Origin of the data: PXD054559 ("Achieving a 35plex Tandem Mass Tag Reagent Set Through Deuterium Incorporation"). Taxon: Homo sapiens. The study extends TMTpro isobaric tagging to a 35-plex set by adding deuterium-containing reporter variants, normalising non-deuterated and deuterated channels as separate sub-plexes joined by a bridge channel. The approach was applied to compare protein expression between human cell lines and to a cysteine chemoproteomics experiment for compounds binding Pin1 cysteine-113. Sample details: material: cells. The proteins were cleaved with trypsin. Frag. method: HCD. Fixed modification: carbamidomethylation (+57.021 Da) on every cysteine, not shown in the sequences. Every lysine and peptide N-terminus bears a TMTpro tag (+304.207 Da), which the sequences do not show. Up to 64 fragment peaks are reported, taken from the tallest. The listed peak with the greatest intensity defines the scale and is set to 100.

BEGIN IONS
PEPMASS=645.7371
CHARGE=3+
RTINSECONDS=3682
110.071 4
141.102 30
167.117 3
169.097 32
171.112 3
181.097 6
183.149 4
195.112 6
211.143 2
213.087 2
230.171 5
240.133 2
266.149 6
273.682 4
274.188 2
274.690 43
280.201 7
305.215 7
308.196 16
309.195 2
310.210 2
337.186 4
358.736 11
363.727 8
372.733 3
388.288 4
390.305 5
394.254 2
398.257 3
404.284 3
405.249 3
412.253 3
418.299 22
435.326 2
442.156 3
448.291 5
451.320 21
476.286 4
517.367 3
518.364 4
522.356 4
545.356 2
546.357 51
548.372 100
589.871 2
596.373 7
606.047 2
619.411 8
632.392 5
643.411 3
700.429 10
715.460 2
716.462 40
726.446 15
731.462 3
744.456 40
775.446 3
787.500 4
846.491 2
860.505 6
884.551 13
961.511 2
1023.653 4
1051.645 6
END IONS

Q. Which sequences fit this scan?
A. LQPTPPIPAPAPK (99%)

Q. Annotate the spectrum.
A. PA-CO internal 141.102 | PP-CO internal 167.117 | PA internal 169.097 | PI-CO internal 183.149 | PP internal 195.112 | PI internal 211.143 | APA internal 240.133 | PAP internal 266.149 | y2^2 274.690 | intact tag 305.215 | PPI internal 308.196 | y3^2 310.210 | PAPA internal 337.186 | y4^2 358.736 | a1 390.305 | y5^2 394.254 | PPIP internal 405.249 | b1 418.299 | y1 451.320 | PPIPA internal 476.286 | a2 518.364 | b2 546.357 | y2 548.372 | y9^2 596.373 | y3 619.411 | b3 643.411 | y4 716.462 | b4-H2O 726.446 | b4 744.456 | y5 787.500 | y6 884.551 | a7 1023.653 | b7 1051.645